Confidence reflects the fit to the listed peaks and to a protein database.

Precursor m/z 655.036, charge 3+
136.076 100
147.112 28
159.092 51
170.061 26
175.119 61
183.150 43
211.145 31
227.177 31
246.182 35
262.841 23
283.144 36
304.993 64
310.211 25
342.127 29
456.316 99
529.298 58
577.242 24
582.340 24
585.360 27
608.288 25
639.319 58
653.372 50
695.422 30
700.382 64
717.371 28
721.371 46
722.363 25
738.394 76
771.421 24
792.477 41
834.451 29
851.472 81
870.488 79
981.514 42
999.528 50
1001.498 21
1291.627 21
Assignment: IPAGNWVLIEGIDEPIVK (almost certain, 99%)
Elemental formula: C92H147N21O26
Calculated monoisotopic mass: 1962.0826 Da
Matched intensity: 58%
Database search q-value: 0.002
Observed mass: 1962.086 Da
Stretches of unproven order: I1-P2, A3-W6, G11-I12, P15-I16
Explained peaks: 147.112 (y1), 246.182 (y2), 456.316 (y4), 585.360 (y5), 700.382 (y6), 870.488 (y8), 999.528 (y9), 211.145 (b2), 639.319 (b6), 738.394 (b7), 851.472 (b8), 981.514 (y9-H2O), 721.371 (b7-NH3), 834.451 (b8-NH3), 183.150 (a2), 227.177 (int LI), 310.211 (int PIV), 342.127 (int DEP), 159.092 (imm(W))

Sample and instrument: Protease for the digest: trypsin. Which instrument and fragmentation? Q Exactive HF-X and HCD.